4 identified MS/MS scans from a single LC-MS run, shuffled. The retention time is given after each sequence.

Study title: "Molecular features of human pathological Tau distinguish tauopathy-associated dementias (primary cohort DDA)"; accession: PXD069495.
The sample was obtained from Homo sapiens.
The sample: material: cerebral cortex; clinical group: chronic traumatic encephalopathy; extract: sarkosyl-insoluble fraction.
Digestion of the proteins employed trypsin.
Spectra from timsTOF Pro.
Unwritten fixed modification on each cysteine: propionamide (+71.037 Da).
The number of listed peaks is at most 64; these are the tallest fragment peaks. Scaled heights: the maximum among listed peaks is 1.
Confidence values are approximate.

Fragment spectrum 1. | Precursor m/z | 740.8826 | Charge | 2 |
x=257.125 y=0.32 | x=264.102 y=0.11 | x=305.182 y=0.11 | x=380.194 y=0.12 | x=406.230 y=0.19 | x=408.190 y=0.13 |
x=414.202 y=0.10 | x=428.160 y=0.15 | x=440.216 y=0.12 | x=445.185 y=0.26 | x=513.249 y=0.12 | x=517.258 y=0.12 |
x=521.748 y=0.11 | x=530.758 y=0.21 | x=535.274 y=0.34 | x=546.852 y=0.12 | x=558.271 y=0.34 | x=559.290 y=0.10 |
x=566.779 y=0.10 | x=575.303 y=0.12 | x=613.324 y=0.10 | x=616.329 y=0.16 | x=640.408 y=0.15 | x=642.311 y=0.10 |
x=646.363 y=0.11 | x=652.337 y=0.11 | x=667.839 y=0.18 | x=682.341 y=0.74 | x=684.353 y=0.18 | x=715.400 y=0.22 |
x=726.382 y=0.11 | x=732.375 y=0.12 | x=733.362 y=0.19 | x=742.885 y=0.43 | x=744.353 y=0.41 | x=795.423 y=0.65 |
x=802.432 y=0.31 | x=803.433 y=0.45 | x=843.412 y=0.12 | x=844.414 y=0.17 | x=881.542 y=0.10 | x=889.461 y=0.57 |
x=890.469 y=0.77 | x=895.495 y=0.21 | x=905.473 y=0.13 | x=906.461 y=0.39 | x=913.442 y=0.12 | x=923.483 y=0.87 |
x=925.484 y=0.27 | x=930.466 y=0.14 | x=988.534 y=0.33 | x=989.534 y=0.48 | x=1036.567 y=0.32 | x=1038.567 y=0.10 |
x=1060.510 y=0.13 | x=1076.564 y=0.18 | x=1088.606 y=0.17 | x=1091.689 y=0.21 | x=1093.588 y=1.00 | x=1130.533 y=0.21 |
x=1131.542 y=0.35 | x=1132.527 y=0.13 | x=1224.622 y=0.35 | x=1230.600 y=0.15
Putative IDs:
1. AGQMGIQLFETSAK [secure, 99%]
Fragment annotation:
x=257.125 y=0.32 b3 | x=264.102 y=0.11 ? | x=305.182 y=0.11 y3 | x=380.194 y=0.12 ? | x=406.230 y=0.19 y4 | x=408.190 y=0.13 ? |
x=414.202 y=0.10 ? | x=428.160 y=0.15 b5-NH3 | x=440.216 y=0.12 ? | x=445.185 y=0.26 b5 | x=513.249 y=0.12 ? | x=517.258 y=0.12 y5-H2O |
x=521.748 y=0.11 ? | x=530.758 y=0.21 ? | x=535.274 y=0.34 y5 | x=546.852 y=0.12 ? | x=558.271 y=0.34 b6 | x=559.290 y=0.10 ? |
x=566.779 y=0.10 ? | x=575.303 y=0.12 ? | x=613.324 y=0.10 ? | x=616.329 y=0.16 ? | x=640.408 y=0.15 ? | x=642.311 y=0.10 ? |
x=646.363 y=0.11 ? | x=652.337 y=0.11 ? | x=667.839 y=0.18 y12-H2O²⁺ | x=682.341 y=0.74 y6 | x=684.353 y=0.18 ? | x=715.400 y=0.22 ? |
x=726.382 y=0.11 ? | x=732.375 y=0.12 ? | x=733.362 y=0.19 ? | x=742.885 y=0.43 ? | x=744.353 y=0.41 ? | x=795.423 y=0.65 y7 |
x=802.432 y=0.31 ? | x=803.433 y=0.45 ? | x=843.412 y=0.12 ? | x=844.414 y=0.17 ? | x=881.542 y=0.10 ? | x=889.461 y=0.57 ? |
x=890.469 y=0.77 ? | x=895.495 y=0.21 ? | x=905.473 y=0.13 y8-H2O | x=906.461 y=0.39 y8-NH3 | x=913.442 y=0.12 ? | x=923.483 y=0.87 y8 |
x=925.484 y=0.27 ? | x=930.466 y=0.14 ? | x=988.534 y=0.33 ? | x=989.534 y=0.48 ? | x=1036.567 y=0.32 y9 | x=1038.567 y=0.10 ? |
x=1060.510 y=0.13 ? | x=1076.564 y=0.18 y10-NH3 | x=1088.606 y=0.17 ? | x=1091.689 y=0.21 ? | x=1093.588 y=1.00 y10 | x=1130.533 y=0.21 ? |
x=1131.542 y=0.35 ? | x=1132.527 y=0.13 ? | x=1224.622 y=0.35 y11 | x=1230.600 y=0.15 ?
Recorded at 63.6 min

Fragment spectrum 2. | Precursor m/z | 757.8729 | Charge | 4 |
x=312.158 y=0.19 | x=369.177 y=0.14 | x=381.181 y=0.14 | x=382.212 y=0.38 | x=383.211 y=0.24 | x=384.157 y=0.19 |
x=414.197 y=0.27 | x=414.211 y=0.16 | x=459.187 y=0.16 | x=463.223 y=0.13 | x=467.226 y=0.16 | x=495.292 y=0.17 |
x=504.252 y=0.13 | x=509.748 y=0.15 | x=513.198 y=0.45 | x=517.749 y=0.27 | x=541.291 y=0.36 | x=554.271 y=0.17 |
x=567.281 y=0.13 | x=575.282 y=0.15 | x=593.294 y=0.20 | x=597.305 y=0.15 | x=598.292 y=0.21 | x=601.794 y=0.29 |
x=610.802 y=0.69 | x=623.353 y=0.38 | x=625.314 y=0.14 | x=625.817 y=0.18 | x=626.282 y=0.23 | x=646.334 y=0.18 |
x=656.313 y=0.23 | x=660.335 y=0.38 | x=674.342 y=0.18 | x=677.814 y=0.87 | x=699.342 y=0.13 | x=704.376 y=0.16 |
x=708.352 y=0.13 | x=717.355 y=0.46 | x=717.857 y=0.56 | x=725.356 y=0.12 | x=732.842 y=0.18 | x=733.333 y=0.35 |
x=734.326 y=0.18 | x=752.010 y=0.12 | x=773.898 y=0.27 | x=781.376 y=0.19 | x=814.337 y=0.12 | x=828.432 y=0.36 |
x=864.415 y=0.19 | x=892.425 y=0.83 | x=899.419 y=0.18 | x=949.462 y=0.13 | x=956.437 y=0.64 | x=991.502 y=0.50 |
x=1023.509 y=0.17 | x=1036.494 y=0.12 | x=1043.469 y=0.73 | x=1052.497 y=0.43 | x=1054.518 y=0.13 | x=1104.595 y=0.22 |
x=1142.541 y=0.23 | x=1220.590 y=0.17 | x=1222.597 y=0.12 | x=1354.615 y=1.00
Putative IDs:
1. SPSPTVHASSTPAVNIQPDVSGGWDWHAK [secure, 99%]
Fragment annotation:
x=312.158 y=0.19 PDV internal | x=369.177 y=0.14 b4 | x=381.181 y=0.14 ? | x=382.212 y=0.38 ? | x=383.211 y=0.24 ? | x=384.157 y=0.19 ? |
x=414.197 y=0.27 ? | x=414.211 y=0.16 ? | x=459.187 y=0.16 ? | x=463.223 y=0.13 ? | x=467.226 y=0.16 b10-H2O²⁺ | x=495.292 y=0.17 PAVNI internal |
x=504.252 y=0.13 ? | x=509.748 y=0.15 ? | x=513.198 y=0.45 ? | x=517.749 y=0.27 b11-H2O²⁺ | x=541.291 y=0.36 y4 | x=554.271 y=0.17 ? |
x=567.281 y=0.13 ? | x=575.282 y=0.15 b12²⁺ | x=593.294 y=0.20 ? | x=597.305 y=0.15 ? | x=598.292 y=0.21 ? | x=601.794 y=0.29 b13-H2O²⁺ |
x=610.802 y=0.69 b13²⁺ | x=623.353 y=0.38 PAVNIQ internal | x=625.314 y=0.14 ? | x=625.817 y=0.18 ? | x=626.282 y=0.23 ? | x=646.334 y=0.18 ? |
x=656.313 y=0.23 y5 | x=660.335 y=0.38 b14²⁺ | x=674.342 y=0.18 ? | x=677.814 y=0.87 y12²⁺ | x=699.342 y=0.13 ? | x=704.376 y=0.16 ? |
x=708.352 y=0.13 b15-H2O²⁺ | x=717.355 y=0.46 b15²⁺ | x=717.857 y=0.56 b15²⁺ isotope | x=725.356 y=0.12 ? | x=732.842 y=0.18 y13-H2O²⁺ | x=733.333 y=0.35 y13-NH3²⁺ |
x=734.326 y=0.18 ? | x=752.010 y=0.12 ? | x=773.898 y=0.27 b16²⁺ | x=781.376 y=0.19 ? | x=814.337 y=0.12 ? | x=828.432 y=0.36 ? |
x=864.415 y=0.19 b9 | x=892.425 y=0.83 ? | x=899.419 y=0.18 y7 | x=949.462 y=0.13 ? | x=956.437 y=0.64 y8 | x=991.502 y=0.50 ? |
x=1023.509 y=0.17 ? | x=1036.494 y=0.12 ? | x=1043.469 y=0.73 y9 | x=1052.497 y=0.43 b11 | x=1054.518 y=0.13 ? | x=1104.595 y=0.22 ? |
x=1142.541 y=0.23 y10 | x=1220.590 y=0.17 b13 | x=1222.597 y=0.12 ? | x=1354.615 y=1.00 y12
Recorded at 63.5 min

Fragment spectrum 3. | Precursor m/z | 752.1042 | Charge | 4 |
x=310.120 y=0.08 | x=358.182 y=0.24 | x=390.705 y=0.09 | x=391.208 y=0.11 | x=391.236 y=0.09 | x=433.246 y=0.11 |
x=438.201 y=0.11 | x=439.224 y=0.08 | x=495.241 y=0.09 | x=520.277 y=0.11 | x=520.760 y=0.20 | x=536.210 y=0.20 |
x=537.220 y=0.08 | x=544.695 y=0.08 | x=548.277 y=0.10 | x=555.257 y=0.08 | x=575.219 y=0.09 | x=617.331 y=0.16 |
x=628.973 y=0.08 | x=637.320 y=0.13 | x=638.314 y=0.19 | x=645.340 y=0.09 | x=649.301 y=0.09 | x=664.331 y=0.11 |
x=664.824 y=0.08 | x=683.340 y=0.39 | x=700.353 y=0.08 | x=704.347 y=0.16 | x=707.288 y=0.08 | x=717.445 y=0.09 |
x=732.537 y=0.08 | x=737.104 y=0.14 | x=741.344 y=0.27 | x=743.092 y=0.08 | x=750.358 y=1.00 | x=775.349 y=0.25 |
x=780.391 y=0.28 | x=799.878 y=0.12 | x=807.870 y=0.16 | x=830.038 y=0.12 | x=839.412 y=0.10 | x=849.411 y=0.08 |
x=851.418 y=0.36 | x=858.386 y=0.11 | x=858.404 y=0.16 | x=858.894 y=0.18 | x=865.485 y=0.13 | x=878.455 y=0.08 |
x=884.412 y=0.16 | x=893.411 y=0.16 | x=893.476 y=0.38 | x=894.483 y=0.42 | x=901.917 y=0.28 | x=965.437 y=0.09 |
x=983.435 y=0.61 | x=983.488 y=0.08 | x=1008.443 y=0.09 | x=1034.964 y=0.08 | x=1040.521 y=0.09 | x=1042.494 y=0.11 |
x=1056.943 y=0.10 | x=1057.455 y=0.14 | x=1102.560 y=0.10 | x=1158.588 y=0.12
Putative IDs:
1. YKVEYPIM[Oxidation]YSTDPEN[Deamidated]GHIFNCIQR [probable, 95%]
Fragment annotation:
x=310.120 y=0.08 ? | x=358.182 y=0.24 PIM[Oxidation] internal | x=390.705 y=0.09 b6²⁺ | x=391.208 y=0.11 ? | x=391.236 y=0.09 b3 | x=433.246 y=0.11 ? |
x=438.201 y=0.11 ? | x=439.224 y=0.08 ? | x=495.241 y=0.09 ? | x=520.277 y=0.11 b4 | x=520.760 y=0.20 b8²⁺ | x=536.210 y=0.20 PEN[Deamidated]GH internal |
x=537.220 y=0.08 ? | x=544.695 y=0.08 ? | x=548.277 y=0.10 ? | x=555.257 y=0.08 ? | x=575.219 y=0.09 ? | x=617.331 y=0.16 ? |
x=628.973 y=0.08 ? | x=637.320 y=0.13 y10²⁺ | x=638.314 y=0.19 ? | x=645.340 y=0.09 ? | x=649.301 y=0.09 ? | x=664.331 y=0.11 ? |
x=664.824 y=0.08 ? | x=683.340 y=0.39 b5 | x=700.353 y=0.08 ? | x=704.347 y=0.16 y5 | x=707.288 y=0.08 ? | x=717.445 y=0.09 ? |
x=732.537 y=0.08 ? | x=737.104 y=0.14 ? | x=741.344 y=0.27 y12-H2O²⁺ | x=743.092 y=0.08 ? | x=750.358 y=1.00 y12²⁺ | x=775.349 y=0.25 ? |
x=780.391 y=0.28 b6 | x=799.878 y=0.12 ? | x=807.870 y=0.16 y13²⁺ | x=830.038 y=0.12 ? | x=839.412 y=0.10 ? | x=849.411 y=0.08 ? |
x=851.418 y=0.36 y6 | x=858.386 y=0.11 y14²⁺ | x=858.404 y=0.16 ? | x=858.894 y=0.18 y14²⁺ isotope | x=865.485 y=0.13 a7 | x=878.455 y=0.08 ? |
x=884.412 y=0.16 ? | x=893.411 y=0.16 y15-NH3²⁺ | x=893.476 y=0.38 b7 | x=894.483 y=0.42 b7 isotope | x=901.917 y=0.28 y15²⁺ | x=965.437 y=0.09 ? |
x=983.435 y=0.61 y16²⁺ | x=983.488 y=0.08 ? | x=1008.443 y=0.09 ? | x=1034.964 y=0.08 ? | x=1040.521 y=0.09 b8 | x=1042.494 y=0.11 ? |
x=1056.943 y=0.10 y17²⁺ | x=1057.455 y=0.14 ? | x=1102.560 y=0.10 ? | x=1158.588 y=0.12 y9
Recorded at 68.8 min

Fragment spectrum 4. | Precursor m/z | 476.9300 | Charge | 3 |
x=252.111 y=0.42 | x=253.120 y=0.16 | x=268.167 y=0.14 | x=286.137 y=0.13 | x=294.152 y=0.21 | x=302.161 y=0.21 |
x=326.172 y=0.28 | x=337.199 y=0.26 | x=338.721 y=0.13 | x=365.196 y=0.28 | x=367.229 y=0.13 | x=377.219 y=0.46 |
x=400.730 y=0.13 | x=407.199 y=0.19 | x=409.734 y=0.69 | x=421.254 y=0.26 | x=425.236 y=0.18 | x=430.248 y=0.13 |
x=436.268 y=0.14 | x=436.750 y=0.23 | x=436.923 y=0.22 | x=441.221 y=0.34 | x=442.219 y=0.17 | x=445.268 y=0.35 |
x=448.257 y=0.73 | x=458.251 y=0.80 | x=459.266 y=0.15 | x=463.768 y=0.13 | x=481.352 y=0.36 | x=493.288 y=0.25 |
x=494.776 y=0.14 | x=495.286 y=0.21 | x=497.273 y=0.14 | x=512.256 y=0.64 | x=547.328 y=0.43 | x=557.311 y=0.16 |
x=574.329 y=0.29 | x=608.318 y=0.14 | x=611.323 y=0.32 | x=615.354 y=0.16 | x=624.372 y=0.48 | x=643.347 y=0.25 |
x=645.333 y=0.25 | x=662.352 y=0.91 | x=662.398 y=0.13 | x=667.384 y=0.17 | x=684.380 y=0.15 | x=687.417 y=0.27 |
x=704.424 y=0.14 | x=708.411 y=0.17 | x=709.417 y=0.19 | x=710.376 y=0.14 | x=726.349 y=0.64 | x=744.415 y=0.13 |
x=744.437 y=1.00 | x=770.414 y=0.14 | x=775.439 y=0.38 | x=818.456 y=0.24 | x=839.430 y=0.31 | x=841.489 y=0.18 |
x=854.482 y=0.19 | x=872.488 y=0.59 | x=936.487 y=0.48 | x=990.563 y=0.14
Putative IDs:
1. GHGLKPLDVAFM[Oxidation]K [secure, 99%]
Fragment annotation:
x=252.111 y=0.42 b3 | x=253.120 y=0.16 ? | x=268.167 y=0.14 ? | x=286.137 y=0.13 ? | x=294.152 y=0.21 y2 | x=302.161 y=0.21 ? |
x=326.172 y=0.28 PLD internal | x=337.199 y=0.26 a4 | x=338.721 y=0.13 ? | x=365.196 y=0.28 b4 | x=367.229 y=0.13 ? | x=377.219 y=0.46 y3-CH4SO |
x=400.730 y=0.13 b8-H2O²⁺ | x=407.199 y=0.19 ? | x=409.734 y=0.69 b8²⁺ | x=421.254 y=0.26 ? | x=425.236 y=0.18 ? | x=430.248 y=0.13 ? |
x=436.268 y=0.14 HGLK internal | x=436.750 y=0.23 ? | x=436.923 y=0.22 ? | x=441.221 y=0.34 y3 | x=442.219 y=0.17 ? | x=445.268 y=0.35 ? |
x=448.257 y=0.73 y4-CH4SO | x=458.251 y=0.80 ? | x=459.266 y=0.15 b9²⁺ | x=463.768 y=0.13 ? | x=481.352 y=0.36 ? | x=493.288 y=0.25 b5 |
x=494.776 y=0.14 b10²⁺ | x=495.286 y=0.21 ? | x=497.273 y=0.14 ? | x=512.256 y=0.64 y4 | x=547.328 y=0.43 y5-CH4SO | x=557.311 y=0.16 ? |
x=574.329 y=0.29 ? | x=608.318 y=0.14 ? | x=611.323 y=0.32 y5 | x=615.354 y=0.16 ? | x=624.372 y=0.48 ? | x=643.347 y=0.25 PLDVAF internal |
x=645.333 y=0.25 ? | x=662.352 y=0.91 y6-CH4SO | x=662.398 y=0.13 ? | x=667.384 y=0.17 ? | x=684.380 y=0.15 ? | x=687.417 y=0.27 ? |
x=704.424 y=0.14 ? | x=708.411 y=0.17 ? | x=709.417 y=0.19 ? | x=710.376 y=0.14 ? | x=726.349 y=0.64 y6 | x=744.415 y=0.13 ? |
x=744.437 y=1.00 ? | x=770.414 y=0.14 ? | x=775.439 y=0.38 y7-CH4SO | x=818.456 y=0.24 b8 | x=839.430 y=0.31 y7 | x=841.489 y=0.18 ? |
x=854.482 y=0.19 ? | x=872.488 y=0.59 y8-CH4SO | x=936.487 y=0.48 y8 | x=990.563 y=0.14 ?
Recorded at 39.6 min